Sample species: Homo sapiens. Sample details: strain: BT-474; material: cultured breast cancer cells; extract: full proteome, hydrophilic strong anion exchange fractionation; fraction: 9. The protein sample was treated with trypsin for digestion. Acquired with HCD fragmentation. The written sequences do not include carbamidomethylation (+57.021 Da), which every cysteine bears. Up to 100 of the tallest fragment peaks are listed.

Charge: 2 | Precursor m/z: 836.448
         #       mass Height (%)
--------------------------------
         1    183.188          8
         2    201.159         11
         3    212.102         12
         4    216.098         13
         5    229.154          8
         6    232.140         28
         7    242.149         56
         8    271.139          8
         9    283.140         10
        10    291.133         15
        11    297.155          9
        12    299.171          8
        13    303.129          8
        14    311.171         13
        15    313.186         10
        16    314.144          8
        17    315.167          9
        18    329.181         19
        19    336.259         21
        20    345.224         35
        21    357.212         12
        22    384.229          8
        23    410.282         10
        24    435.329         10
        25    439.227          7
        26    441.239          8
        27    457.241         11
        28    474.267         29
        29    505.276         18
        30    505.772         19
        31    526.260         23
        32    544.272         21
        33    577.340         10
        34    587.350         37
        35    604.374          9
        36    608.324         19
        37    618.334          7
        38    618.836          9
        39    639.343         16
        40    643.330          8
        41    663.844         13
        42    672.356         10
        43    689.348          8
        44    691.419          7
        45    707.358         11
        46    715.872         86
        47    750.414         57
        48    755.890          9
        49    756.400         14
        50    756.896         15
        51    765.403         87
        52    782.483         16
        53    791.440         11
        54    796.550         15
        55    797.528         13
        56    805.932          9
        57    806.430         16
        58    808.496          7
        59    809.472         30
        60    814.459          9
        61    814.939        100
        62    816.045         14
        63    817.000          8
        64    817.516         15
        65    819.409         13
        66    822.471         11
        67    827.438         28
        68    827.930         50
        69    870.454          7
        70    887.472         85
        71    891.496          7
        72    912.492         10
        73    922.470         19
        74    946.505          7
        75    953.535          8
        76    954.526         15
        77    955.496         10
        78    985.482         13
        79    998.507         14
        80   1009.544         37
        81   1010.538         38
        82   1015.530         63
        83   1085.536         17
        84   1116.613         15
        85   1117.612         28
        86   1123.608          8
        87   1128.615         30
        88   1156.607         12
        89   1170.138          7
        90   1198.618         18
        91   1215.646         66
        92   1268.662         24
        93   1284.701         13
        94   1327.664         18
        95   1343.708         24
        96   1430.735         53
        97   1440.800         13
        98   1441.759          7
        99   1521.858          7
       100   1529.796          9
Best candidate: (carb)-VVSQSLQHYLELGR (99%)
PTMs: carbamylation on the N-terminus | Molecular formula: C73H118N22O23 | Matched intensity: 57% | Protein match: Ubiquitin conjugation factor E4 B (UBE4B, O95155) | Protein positions: 624-637 | Precursor neutral mass: 1670.881 Da | Order not shown by the fragments: G13-R14
Peak assignments: 216.098 internal SQ; 232.140 y2; 242.149 b2; 297.155 internal VSQ-H2O; 303.129 internal SQS; 311.171 b3-H2O; 315.167 internal VSQ; 329.181 b3; 345.224 y3; 439.227 b4-H2O; 457.241 b4; 474.267 y4; 526.260 b5-H2O; 544.272 b5; 587.350 y5; 608.324 y10^2; 639.343 b6-H2O; 663.844 y11-NH3^2; 672.356 y11^2; 707.358 y12-NH3^2; 715.872 y12^2; 750.414 y6; 756.400 y13-H2O^2; 756.896 y13-NH3^2; 765.403 y13^2; 827.438 parent-H2O^2; 827.930 parent-NH3^2; 887.472 y7; 922.470 b8; 998.507 y8-NH3; 1015.530 y8; 1085.536 b9; 1128.615 y9; 1198.618 b10; 1215.646 y10; 1327.664 b11; 1343.708 y11; 1430.735 y12; 1529.796 y13